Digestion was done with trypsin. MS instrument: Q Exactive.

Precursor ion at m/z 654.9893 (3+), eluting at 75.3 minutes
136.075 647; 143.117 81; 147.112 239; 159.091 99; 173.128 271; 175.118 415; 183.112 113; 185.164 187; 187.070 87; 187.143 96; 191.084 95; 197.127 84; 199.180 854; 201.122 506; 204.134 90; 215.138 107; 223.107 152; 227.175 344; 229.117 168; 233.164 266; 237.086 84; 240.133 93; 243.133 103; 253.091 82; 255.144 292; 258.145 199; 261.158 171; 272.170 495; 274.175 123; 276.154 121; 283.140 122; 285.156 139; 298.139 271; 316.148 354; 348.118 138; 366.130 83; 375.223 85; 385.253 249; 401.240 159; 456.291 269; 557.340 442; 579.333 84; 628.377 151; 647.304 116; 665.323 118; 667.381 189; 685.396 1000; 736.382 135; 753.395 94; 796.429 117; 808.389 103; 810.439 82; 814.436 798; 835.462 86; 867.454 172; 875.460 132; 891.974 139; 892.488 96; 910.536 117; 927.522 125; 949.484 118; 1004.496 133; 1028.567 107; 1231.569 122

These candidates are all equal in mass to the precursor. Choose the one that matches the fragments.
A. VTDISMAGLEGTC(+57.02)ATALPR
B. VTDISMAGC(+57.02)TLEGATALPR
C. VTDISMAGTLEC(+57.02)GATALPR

Chosen: B (VTDISMAGC(+57.02)TLEGATALPR). Matches among the b and y ions: 9 for A, 13 for B and 10 for C.

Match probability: 99%
Fragment ions: 173.128: a2, 175.118: y1, 183.112: b2-H2O, 187.070: int. EG, 187.143: int. TL-CO, 197.127: int. TL-H2O, 201.122: b2, 215.138: int. TL, 229.117: int. DI, 243.133: int. LE, 255.144: y2-NH3, 272.170: y2, 298.139: b3-H2O, 316.148: b3, 385.253: y3, 456.291: y4, 557.340: y5, 628.377: y6, 647.304: b6, 667.381: y7-H2O, 685.396: y7, 796.429: y8-H2O, 814.436: y8, 927.522: y9, 1028.567: y10